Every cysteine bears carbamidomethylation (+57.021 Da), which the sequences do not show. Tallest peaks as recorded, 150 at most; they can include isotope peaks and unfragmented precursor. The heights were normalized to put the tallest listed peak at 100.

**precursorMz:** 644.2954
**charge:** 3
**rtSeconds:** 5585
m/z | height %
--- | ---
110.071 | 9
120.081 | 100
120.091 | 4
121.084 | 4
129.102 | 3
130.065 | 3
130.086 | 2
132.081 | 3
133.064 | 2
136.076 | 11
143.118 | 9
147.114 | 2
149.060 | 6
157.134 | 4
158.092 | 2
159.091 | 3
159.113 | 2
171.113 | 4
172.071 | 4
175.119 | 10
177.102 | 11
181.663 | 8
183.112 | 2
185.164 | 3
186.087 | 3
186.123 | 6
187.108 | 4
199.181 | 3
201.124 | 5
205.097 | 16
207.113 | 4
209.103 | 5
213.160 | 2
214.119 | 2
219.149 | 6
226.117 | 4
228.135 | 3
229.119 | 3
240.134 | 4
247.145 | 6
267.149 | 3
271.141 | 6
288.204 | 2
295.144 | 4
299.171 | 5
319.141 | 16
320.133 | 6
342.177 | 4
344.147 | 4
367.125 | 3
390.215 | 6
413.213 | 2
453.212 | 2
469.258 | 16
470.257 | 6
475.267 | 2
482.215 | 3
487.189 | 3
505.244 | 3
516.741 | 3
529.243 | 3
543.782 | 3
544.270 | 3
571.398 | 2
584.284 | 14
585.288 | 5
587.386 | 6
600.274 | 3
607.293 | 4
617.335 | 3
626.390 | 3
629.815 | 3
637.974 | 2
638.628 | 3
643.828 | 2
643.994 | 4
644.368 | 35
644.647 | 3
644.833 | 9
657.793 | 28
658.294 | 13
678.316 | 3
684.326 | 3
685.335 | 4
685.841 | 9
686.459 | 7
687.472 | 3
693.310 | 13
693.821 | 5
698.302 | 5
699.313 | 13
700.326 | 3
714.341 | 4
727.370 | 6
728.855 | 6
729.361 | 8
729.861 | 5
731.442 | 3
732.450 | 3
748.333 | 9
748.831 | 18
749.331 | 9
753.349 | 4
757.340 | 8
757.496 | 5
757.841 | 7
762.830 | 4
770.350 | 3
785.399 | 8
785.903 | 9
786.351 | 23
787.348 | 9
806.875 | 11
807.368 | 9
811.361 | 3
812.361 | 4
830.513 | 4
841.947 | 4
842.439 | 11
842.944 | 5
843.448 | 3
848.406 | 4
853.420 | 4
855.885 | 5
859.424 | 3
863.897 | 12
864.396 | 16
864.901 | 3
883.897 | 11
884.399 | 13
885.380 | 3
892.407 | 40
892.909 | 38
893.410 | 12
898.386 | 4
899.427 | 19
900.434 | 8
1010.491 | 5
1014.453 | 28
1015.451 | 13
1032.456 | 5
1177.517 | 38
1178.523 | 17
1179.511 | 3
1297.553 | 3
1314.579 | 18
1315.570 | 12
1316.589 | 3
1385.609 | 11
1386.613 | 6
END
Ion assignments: y1 = 175.119; y3 = 469.258; y4 = 584.284; y5 = 699.313; y6 = 786.351; y7 = 899.427; y8 = 1014.453; y9 = 1177.517; y10 = 1314.579; y10++ = 657.793; y11 = 1385.609; y11++ = 693.310; y12++ = 757.340; y13++ = 806.875; y14++ = 863.897; y15++ = 892.407; b2 = 205.097; b3 = 319.141; b9 = 1032.456; y1-NH3 = 158.092; y10-NH3 = 1297.553; y12-H2O++ = 748.333; y12-NH3++ = 748.831; y15-NH3++ = 883.897; b5-NH3 = 529.243; b6-NH3 = 600.274; a2 = 177.102; GN internal = 172.071; LS-H2O internal = 183.112; NV-CO internal = 186.123; LS internal = 201.124; AH internal = 209.103; NV internal = 214.119; VQ internal = 228.135; DL internal = 229.119; FF-CO internal = 267.149; GNV internal = 271.141; FF internal = 295.144; VQA internal = 299.171; NVQ internal = 342.177; NVQA internal = 413.213; imm. H = 110.071; imm. F = 120.081; imm. Y = 136.076; imm. F isotope = 121.084; y3 isotope = 470.257; y4 isotope = 585.288; y10++ isotope = 658.294; y12-NH3++ isotope = 749.331; y12++ isotope = 757.841; y6 isotope = 787.348; y14++ isotope = 864.396; y14++ 2nd isotope = 864.901; y15-NH3++ isotope = 884.399; y15++ isotope = 892.909; y15++ 2nd isotope = 893.410; y7 isotope = 900.434; y8 isotope = 1015.451; y9 isotope = 1178.523; y11 isotope = 1386.613
First choice: FGNVQAHYDLSDDFFR (confidence 0.99)
Theoretical neutral mass: 1929.8646 Da
Matched intensity: 64%
Cleavages seen: 14 of 15
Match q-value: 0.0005
From protein: Cyclopropane mycolic acid synthase 3 (pcaA, P9WPB3)
Position in protein: 9-24
Precursor neutral mass: 1929.864 Da
Termini: one end was not made by the enzyme
Order taken from the database: none

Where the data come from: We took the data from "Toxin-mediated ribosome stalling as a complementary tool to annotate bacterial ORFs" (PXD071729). The sample comes from Mycobacterium tuberculosis H37Rv. Digestion of the proteins employed trypsin. MS/MS acquired on Orbitrap Eclipse.